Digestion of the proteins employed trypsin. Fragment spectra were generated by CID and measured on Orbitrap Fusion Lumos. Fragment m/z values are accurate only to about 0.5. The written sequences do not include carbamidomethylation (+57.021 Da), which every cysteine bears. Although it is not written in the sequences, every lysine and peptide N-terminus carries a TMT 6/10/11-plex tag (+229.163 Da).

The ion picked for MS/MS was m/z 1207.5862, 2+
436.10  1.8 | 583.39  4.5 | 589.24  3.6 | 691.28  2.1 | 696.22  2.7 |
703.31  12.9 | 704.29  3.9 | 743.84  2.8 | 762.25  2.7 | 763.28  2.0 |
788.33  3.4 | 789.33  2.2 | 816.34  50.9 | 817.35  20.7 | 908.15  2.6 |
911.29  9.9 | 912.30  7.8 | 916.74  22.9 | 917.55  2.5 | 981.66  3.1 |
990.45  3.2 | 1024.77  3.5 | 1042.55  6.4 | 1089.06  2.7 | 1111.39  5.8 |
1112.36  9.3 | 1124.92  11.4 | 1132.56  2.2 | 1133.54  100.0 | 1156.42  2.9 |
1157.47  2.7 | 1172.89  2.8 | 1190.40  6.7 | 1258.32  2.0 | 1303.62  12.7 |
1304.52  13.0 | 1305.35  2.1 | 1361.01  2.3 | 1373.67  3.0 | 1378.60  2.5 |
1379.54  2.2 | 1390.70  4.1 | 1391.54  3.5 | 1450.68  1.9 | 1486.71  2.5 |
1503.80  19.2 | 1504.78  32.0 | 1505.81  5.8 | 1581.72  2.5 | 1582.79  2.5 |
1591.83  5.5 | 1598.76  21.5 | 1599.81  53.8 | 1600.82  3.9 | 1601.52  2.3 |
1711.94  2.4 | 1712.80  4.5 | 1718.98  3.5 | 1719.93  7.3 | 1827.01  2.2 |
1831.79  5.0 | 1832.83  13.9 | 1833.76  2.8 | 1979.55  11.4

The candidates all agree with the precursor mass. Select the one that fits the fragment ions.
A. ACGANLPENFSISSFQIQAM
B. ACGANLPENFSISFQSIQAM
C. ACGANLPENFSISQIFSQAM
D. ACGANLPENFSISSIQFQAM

ACGANLPENFSISQIFSQAM, choice C. Matched b and y fragment ions: 14 for A, 14 for B, 19 for C and 14 for D.

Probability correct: 99%
Annotation: 436.10 y4 | 583.39 y5 | 696.22 y6 | 911.29 y8 | 1111.39 y10 | 1598.76 y14 | 1711.94 y15 | 589.24 b4 | 703.31 b5 | 816.34 b6 | 1042.55 b8 | 1156.42 b9 | 1303.62 b10 | 1390.70 b11 | 1503.80 b12 | 1718.98 b14 | 1831.79 b15 | 1581.72 y14-NH3 | 1373.67 b11-NH3 | 1486.71 b12-NH3 | 788.33 a6 | 704.29 b5 isotope | 817.35 b6 isotope | 1304.52 b10 isotope | 1391.54 b11 isotope | 1582.79 y14-NH3 isotope